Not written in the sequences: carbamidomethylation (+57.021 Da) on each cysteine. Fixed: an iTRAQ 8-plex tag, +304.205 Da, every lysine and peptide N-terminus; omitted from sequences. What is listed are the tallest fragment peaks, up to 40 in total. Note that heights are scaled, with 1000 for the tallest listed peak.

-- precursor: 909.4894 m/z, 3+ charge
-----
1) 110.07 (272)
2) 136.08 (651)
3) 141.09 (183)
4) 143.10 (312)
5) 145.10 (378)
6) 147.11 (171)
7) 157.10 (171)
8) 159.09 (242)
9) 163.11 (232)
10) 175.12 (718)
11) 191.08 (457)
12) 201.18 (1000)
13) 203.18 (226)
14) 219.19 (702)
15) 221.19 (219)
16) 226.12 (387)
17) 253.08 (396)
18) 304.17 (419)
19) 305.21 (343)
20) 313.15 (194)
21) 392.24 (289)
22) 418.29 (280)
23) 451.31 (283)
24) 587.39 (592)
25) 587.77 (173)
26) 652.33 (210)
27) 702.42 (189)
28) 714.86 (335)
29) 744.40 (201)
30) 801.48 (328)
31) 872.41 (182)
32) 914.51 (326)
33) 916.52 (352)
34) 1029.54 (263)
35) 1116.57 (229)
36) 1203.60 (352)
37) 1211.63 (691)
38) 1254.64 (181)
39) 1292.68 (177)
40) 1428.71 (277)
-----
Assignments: 175.12 [y1 +R] | 587.39 [y5] | 702.42 [y6 +D] | 801.48 [y7 +V] | 916.52 [y8 +D] | 392.24 [b1 +S] | 652.33 [b3 +ME] | 872.41 [b5 +GY] | 1211.63 [b16-NH3++] | 136.08 [immonium Y]
Matches:
* SMEGYETLYKDVDVVTIR | high, 90%
Formula: C107[13C]14H196N28[15N]2O38S | Monoisotopic mass: 2725.4458 Da | Precursor error: +0.2 ppm | Cleavages seen: 8 of 17 | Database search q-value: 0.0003 | Residues the ladder does not order: M2-E3, G4-Y5, E6-K10, V14-I17

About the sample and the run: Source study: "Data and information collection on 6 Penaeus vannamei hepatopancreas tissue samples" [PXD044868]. Sample source (organism): Penaeus vannamei. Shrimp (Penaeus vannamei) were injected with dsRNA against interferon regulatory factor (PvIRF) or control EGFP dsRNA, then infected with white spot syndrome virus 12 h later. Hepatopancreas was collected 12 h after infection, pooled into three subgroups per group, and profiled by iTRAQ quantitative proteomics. Recorded for this sample: material: hepatopancreas; treatment: white spot syndrome virus infection; time: 12 h post infection. The digest was prepared with trypsin. Measurements were performed with Q Exactive HF as the instrument.